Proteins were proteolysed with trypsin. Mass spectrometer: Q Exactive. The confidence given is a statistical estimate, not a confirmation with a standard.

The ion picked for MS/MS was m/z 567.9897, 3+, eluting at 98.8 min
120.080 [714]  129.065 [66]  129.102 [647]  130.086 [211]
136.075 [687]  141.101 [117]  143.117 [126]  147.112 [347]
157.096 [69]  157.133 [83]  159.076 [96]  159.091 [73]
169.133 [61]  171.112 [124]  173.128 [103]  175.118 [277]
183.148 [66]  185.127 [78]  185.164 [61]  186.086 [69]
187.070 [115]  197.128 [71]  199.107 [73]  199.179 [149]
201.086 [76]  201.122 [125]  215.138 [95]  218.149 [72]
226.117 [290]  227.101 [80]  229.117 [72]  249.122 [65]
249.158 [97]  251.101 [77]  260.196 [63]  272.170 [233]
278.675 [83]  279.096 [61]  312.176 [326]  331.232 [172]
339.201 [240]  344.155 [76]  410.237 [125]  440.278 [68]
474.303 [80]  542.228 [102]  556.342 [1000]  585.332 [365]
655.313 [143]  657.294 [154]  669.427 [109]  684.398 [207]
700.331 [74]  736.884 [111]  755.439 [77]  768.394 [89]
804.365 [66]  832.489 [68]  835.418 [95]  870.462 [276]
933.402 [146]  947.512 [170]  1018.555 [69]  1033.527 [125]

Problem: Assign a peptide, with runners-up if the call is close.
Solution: KLTGGQVADYIPQLAK (almost certain, 99%)

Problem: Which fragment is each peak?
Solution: {"y_1-H2O": 129.102, "y_1-NH3": 130.086, "imm(Y)": 136.075, "y_1": 147.112, "y_2-NH3": 201.122, "y_2": 218.149, "y_5(2+)": 278.675, "y_3": 331.232, "internal IPQ": 339.201, "internal TGGQ": 344.155, "internal PQLA": 410.237, "y_5": 556.342, "b_6": 585.332, "y_6": 669.427, "b_7": 684.398, "b_8": 755.439, "y_7": 832.489, "b_9": 870.462, "y_8": 947.512, "y_9": 1018.555, "b_10": 1033.527}

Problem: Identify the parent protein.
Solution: glutaminase (glsb, A0A671V1R3), residues 212 to 227.

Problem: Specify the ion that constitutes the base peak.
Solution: m/z: 556.342 | Ion: y_5 | Description: the last 5 residues (PQLAK), charge 1+

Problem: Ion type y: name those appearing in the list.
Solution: y1, y2, y3, y5, y6, y7, y8 and y9.

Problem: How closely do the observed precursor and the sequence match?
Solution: The calculated m/z comes out at 567.9893, for an error of +0.7 ppm.